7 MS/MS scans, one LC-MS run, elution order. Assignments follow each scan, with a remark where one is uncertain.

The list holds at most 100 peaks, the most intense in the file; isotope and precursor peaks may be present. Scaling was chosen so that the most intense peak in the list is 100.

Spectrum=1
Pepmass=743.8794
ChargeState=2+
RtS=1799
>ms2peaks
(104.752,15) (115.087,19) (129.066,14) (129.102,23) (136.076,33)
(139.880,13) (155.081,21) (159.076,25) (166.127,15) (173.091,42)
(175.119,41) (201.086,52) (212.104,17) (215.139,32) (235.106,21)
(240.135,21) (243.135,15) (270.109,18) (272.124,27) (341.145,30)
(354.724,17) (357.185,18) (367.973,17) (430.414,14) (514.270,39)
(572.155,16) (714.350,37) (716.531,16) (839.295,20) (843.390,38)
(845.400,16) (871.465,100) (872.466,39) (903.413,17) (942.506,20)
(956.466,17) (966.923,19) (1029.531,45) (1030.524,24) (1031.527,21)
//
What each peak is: 173.091 (a2); 175.119 (y1); 201.086 (b2); 272.124 (b3); 341.145 (b4-18); 357.185 (y3-17); 871.465 (y8); 872.466 (y8 isotope); 942.506 (y9); 1029.531 (y10)
Peptide candidates:
#1 AEASVSAPQ(deam)ATVQAR 0.60
#2 AEASVSAPQATVQ(deam)AR 0.25
The site of the modification is ambiguous.
Precursor neutral mass: 1485.744 Da

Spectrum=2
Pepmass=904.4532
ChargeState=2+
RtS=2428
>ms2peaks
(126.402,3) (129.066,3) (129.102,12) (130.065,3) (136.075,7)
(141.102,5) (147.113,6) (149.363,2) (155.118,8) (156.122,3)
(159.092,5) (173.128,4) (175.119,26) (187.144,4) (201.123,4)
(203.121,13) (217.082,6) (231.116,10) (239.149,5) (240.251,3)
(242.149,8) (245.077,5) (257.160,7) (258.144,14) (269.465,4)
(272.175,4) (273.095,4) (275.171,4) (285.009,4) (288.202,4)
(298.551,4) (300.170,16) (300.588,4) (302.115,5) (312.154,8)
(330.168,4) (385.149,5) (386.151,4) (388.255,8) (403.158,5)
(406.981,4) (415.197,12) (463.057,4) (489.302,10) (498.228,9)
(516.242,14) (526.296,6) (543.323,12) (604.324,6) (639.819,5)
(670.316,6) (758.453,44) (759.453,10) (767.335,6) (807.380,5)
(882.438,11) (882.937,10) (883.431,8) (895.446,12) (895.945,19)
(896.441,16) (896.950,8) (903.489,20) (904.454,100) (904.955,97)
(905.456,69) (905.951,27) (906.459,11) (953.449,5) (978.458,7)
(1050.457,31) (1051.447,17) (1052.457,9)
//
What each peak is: 175.119 (y1); 203.121 (a2); 231.116 (b2); 288.202 (y2); 526.296 (y5-17); 543.323 (y5); 639.819 (y12^2+); 758.453 (y7); 759.453 (y7 isotope); 895.446 (y8); 895.945 (precursor-17^2+); 896.441 (precursor-17^2+ isotope); 896.950 (precursor-17^2+ 2nd isotope); 904.454 (precursor^2+); 904.955 (precursor^2+ isotope); 905.456 (precursor^2+ 2nd isotope); 905.951 (precursor^2+ 3rd isotope); 1050.457 (b10)
Peptide candidates:
#1 VMLGETNPADSKPGTIR, carrying a sodium ion in place of a proton (+21.982 Da) at an undetermined site 0.40
Precursor neutral mass: 1806.892 Da

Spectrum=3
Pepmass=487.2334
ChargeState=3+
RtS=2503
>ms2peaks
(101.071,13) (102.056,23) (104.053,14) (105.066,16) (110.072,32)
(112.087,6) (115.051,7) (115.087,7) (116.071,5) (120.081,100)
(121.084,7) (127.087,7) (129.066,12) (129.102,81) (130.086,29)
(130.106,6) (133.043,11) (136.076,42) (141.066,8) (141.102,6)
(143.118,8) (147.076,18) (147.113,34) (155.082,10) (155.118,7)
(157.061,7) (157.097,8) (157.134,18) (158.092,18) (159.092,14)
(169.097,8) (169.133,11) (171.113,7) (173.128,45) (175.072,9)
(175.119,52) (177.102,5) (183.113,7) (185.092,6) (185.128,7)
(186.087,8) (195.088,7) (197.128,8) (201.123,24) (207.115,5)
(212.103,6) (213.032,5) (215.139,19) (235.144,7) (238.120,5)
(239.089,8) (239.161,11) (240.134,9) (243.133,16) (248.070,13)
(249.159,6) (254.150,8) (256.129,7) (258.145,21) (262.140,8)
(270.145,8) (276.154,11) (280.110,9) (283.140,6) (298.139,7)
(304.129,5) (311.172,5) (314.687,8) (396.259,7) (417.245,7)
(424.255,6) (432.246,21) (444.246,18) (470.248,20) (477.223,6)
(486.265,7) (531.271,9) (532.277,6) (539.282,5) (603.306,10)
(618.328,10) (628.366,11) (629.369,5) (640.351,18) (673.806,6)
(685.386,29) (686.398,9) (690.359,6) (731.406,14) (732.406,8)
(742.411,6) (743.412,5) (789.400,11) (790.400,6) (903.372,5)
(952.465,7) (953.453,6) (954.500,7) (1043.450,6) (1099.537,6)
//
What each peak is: nothing assigned
Peptide candidates: no reliable match
Precursor neutral mass: 1458.678 Da

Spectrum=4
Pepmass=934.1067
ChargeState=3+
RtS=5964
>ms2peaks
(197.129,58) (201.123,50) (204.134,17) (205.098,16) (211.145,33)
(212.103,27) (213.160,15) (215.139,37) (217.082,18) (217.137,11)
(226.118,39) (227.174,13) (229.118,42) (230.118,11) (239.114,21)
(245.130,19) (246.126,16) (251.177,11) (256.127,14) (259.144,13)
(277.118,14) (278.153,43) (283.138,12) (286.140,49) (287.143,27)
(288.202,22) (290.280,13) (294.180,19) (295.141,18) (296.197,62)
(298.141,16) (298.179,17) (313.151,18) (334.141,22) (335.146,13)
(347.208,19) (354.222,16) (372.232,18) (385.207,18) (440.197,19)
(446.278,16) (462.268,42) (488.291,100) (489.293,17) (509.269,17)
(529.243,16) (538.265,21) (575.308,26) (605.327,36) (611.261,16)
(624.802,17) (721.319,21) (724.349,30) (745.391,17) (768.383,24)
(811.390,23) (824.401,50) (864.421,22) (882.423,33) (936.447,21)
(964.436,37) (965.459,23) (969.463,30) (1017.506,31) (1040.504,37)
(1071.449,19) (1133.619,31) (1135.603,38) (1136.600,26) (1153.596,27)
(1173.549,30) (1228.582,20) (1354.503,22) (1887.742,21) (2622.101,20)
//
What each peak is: 246.126 (a2); 462.268 (y4); 529.243 (b5); 724.349 (y6); 811.390 (y7); 864.421 (y8-18); 882.423 (y8); 969.463 (y9); 1040.504 (y10); 1153.596 (y11)
Peptide candidates:
#1 WSPTGPATSN(deam)PNSSIM(ox)LASASFDSTVR isolated at M+2 0.40
#2 WSPTGPATSNPN(deam)SSIM(ox)LASASFDSTVR isolated at M+2 0.40
#3 WSPTGPATSNPNSSIM(ox)LASASFDSTVR isolated at M+3 0.05
The extra dalton could be deamidation or an isotope peak.
Precursor neutral mass: 2799.298 Da (M+2 peak)

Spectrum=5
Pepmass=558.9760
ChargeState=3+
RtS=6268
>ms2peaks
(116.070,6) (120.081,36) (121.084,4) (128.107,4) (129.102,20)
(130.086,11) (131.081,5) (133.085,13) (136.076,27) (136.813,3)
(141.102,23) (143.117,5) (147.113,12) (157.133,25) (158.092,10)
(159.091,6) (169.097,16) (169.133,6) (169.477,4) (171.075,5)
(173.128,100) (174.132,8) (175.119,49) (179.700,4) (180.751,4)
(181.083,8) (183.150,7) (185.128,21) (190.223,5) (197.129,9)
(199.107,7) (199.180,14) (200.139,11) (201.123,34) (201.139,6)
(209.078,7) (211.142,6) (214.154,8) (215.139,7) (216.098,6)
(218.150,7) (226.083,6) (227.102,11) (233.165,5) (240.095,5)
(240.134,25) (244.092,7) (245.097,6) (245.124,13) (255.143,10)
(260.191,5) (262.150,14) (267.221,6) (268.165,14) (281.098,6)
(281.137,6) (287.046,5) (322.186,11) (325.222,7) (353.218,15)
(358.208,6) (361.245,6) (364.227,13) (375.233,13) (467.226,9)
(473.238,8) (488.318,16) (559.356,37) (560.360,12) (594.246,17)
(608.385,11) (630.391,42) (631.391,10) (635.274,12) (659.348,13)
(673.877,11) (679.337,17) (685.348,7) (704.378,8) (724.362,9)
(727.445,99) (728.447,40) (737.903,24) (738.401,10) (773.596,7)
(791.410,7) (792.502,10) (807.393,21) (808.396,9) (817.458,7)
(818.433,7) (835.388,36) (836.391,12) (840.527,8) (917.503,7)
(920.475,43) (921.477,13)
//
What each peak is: 141.102 (internal-PA-28); 157.133 (internal-AL-28); 158.092 (y1-17); 169.097 (internal-PA); 173.128 (a2); 174.132 (a2 isotope); 175.119 (y1); 183.150 (internal-LP-28); 185.128 (internal-AL); 201.123 (b2); 211.142 (internal-LP); 240.134 (internal-PAA); 245.124 (y2-17); 262.150 (y2); 353.218 (internal-LPAA); 358.208 (y3-17); 364.227 (y7^2+); 375.233 (y3); 488.318 (y4); 594.246 (b5); 630.391 (y6); 631.391 (y6 isotope); 727.445 (y7); 728.447 (y7 isotope); 737.903 (y13^2+); 738.401 (y13^2+ isotope); 807.393 (a7); 808.396 (a7 isotope); 835.388 (b7); 836.391 (b7 isotope); 840.527 (y8)
Peptide candidates:
#1 SLEQNIQLPAALLSR + a sodium ion in place of a proton (+21.982 Da) (site open) 0.90
Precursor neutral mass: 1673.906 Da

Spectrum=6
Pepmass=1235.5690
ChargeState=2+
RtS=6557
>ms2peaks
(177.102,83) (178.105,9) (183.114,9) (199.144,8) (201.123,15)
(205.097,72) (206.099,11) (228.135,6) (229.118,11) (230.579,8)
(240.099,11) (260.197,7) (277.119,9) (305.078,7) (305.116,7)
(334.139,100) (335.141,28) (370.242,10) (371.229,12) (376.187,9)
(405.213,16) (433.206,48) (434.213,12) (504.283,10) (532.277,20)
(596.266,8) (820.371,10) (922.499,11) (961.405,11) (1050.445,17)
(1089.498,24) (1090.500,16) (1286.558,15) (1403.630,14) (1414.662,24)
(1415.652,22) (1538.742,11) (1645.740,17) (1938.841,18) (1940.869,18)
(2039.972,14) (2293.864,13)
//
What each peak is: 177.102 (a2); 178.105 (a2 isotope); 199.144 (internal-VV); 201.123 (internal-EV-28); 205.097 (b2); 206.099 (b2 isotope); 228.135 (internal-VQ); 229.118 (internal-EV); 260.197 (y2); 277.119 (internal-FE); 334.139 (b3); 335.141 (b3 isotope); 370.242 (y3-18); 371.229 (y3-17); 376.187 (internal-FEV); 405.213 (a4); 433.206 (b4); 434.213 (b4 isotope); 504.283 (a5); 532.277 (b5); 1089.498 (y8); 1090.500 (y8 isotope); 1414.662 (y11); 1938.841 (y15)
Peptide candidates:
#1 GFEVVYMTEPIDEYC(cam)VQQLK and a sodium ion in place of a proton (+21.982 Da), position not fixed by the fragments 0.40
Precursor neutral mass: 2469.123 Da

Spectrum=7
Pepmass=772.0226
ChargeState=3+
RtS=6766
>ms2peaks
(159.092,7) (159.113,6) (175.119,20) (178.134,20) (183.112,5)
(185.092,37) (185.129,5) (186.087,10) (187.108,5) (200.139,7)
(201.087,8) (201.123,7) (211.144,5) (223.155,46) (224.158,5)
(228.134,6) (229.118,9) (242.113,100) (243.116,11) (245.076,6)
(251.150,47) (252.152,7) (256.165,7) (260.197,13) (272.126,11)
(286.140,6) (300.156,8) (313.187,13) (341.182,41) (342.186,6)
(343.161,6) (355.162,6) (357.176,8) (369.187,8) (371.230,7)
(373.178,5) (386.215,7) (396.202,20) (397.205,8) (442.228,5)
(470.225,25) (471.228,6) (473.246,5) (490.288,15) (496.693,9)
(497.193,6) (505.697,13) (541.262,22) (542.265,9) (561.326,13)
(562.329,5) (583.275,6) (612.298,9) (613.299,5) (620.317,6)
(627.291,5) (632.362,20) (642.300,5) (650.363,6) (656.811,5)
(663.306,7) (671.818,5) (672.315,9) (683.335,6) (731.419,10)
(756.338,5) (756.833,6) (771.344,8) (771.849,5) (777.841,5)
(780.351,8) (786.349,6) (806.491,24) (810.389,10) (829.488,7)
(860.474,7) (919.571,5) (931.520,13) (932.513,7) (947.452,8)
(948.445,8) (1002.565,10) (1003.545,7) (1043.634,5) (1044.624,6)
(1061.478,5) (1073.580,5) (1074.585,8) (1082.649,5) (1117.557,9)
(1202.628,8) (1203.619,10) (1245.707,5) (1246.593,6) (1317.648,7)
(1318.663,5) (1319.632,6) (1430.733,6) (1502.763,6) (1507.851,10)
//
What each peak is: 175.119 (y1); 223.155 (a2); 224.158 (a2 isotope); 251.150 (b2); 252.152 (b2 isotope); 286.140 (internal-LDG); 343.161 (internal-LDGG); 369.187 (y3-17); 386.215 (y3); 396.202 (b3-18); 397.205 (b3-18 isotope); 473.246 (y4); 496.693 (b9-18^2+); 497.193 (b9-18^2+ isotope); 505.697 (b9^2+); 620.317 (y5); 777.841 (y14-17^2+); 780.351 (y6); 786.349 (y14^2+); 947.452 (y8-17); 1061.478 (y9-17)
Peptide candidates:
#1 HLYTLDGGDIINALC(cam)FSPNR with a calcium ion in place of two protons (+37.947 Da) (unlocalised) 0.40
Precursor neutral mass: 2313.046 Da

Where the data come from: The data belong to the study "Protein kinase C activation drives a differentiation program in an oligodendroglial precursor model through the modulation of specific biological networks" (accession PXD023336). The sample was prepared from Homo sapiens. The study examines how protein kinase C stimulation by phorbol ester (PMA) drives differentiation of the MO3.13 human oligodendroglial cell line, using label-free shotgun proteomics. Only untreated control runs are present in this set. Sample conditions: strain: MO3.13 oligodendroglial cell line; material: cells; treatment: untreated control; medium: DMEM high glucose with 10% FBS. The protease used was trypsin. Run on Q Exactive, fragmented with HCD.